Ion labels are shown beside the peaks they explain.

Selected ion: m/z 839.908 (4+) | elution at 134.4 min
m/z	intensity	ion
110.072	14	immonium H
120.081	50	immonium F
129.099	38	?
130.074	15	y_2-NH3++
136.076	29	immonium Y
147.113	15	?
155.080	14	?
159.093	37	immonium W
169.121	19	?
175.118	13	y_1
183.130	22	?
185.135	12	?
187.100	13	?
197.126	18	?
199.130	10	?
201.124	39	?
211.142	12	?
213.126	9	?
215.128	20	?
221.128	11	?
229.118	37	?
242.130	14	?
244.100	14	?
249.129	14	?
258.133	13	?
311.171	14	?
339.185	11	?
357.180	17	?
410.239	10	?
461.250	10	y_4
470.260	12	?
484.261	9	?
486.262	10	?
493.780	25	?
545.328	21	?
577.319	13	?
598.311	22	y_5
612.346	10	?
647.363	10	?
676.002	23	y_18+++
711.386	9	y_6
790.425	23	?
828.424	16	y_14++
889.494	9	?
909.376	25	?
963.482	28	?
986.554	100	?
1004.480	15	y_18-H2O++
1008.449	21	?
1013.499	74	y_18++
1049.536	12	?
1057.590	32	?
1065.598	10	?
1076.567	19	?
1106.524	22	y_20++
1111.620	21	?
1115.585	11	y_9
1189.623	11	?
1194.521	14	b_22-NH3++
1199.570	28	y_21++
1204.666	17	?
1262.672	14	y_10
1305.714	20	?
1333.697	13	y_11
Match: VDYNTGPIVWGEPGTN[Deamidated]GQHAFYQLIHQGTR
Probability: 0.85
Formula: C151H218N42O46
Intensity explained: 33%
Source protein: Glucose-6-phosphate isomerase (GPI, A0A8V0XXA9)
Taxon: Gallus gallus
Precursor neutral mass: 3355.603 Da
Residues whose order the peaks leave open: V1-V9, G11-E12, P13-N16, G17-H19, Y22-L24, Q27-T29

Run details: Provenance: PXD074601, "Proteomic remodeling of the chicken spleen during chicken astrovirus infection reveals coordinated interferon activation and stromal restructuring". organism=Gallus gallus. Sample conditions: strain: specific-pathogen-free White Leghorn; material: spleen; time: 4 days post-infection. Enzyme used for proteolysis: trypsin. Instrument: Q Exactive.